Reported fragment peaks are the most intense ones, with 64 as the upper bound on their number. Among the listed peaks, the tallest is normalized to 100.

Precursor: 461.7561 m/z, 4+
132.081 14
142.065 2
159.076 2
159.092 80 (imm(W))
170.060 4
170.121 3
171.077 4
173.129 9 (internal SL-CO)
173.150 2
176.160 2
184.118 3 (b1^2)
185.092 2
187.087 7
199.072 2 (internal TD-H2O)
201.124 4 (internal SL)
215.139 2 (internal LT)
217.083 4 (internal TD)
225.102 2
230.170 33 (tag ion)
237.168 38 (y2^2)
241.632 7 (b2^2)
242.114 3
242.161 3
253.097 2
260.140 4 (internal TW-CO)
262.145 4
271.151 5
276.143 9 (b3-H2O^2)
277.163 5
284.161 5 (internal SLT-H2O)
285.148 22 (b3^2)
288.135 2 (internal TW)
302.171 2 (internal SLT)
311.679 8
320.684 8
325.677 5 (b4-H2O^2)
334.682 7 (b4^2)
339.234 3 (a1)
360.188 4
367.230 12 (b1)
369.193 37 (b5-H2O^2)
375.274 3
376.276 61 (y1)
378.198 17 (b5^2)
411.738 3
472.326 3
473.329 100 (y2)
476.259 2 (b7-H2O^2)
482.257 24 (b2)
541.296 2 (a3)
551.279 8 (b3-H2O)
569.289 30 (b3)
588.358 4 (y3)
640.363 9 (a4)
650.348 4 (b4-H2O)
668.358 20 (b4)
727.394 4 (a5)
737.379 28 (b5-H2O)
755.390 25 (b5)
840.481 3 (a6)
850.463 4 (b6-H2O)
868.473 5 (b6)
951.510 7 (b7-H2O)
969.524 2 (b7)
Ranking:
#1 (tmt)-HDSVSLTWTDPK(tmt), 0.99
Modified residues: a TMT 6/10/11-plex tag on the N-terminus and a TMT 6/10/11-plex tag on K12
Elemental formula: C77[13C]8H132N18[15N]2O25
Calculated mass: 1842.9882 Da
Error: +3.9 ppm
Matched intensity: 87%
Bonds covered: 10 of 11
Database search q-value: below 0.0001
Protein's organism: Mus musculus
Neutral mass: 1842.995 Da
Stretches of unproven order: W8-T9

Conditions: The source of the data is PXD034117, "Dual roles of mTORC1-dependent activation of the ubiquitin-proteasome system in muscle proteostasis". The sample was sourced from Mus musculus. Sample details: material: skeletal muscle. The proteins had been digested by trypsin. The mass spectrometer was Q Exactive HF.